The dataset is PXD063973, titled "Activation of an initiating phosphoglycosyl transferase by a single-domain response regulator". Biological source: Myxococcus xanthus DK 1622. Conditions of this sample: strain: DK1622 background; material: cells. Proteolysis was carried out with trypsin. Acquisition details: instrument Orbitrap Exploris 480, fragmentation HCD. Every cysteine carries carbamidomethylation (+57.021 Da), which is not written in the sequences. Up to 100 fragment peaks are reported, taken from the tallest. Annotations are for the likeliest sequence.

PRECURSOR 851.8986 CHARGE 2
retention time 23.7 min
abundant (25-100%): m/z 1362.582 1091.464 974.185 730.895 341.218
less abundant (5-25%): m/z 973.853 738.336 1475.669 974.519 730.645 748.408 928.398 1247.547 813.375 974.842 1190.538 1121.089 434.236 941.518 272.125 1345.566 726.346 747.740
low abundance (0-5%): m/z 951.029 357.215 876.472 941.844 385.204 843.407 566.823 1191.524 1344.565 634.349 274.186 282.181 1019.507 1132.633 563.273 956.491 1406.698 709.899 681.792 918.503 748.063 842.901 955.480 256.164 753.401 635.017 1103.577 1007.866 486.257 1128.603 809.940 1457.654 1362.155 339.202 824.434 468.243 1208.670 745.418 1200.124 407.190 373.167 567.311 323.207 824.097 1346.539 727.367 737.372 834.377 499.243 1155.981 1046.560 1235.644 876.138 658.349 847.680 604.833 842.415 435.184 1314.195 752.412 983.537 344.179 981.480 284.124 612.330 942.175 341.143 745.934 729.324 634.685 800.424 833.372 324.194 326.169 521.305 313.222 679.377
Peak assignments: y12 (1362.582); y9 (1091.464); b3 (341.218); y13^2 (738.336); y13 (1475.669); y8 (928.398); y11 (1247.547); y7 (813.375); y10 (1190.538); y4 (434.236); int. N(+0.98)GV (272.125); y12-NH3 (1345.566); y6 (726.346); p-H2O^2 M+1 (843.407); y12-H2O (1344.565); y5 (563.273); y12^2 (681.792); p-H2O^2 (842.901); b13 (1457.654); y7^2 (407.190); b3-H2O (323.207); b6 (612.330); y13-H2O^2 (729.324); b3-NH3 (324.194); a3 (313.222)
Sequence: NLIN(+0.98)GVYDSYESTAR 99%
Precursor mass error: -1.1 ppm
Matched intensity: 48%
Cleavages seen: 11 of 14
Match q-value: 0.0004
Taxon: Myxococcus xanthus
Observed mass: 1701.783 Da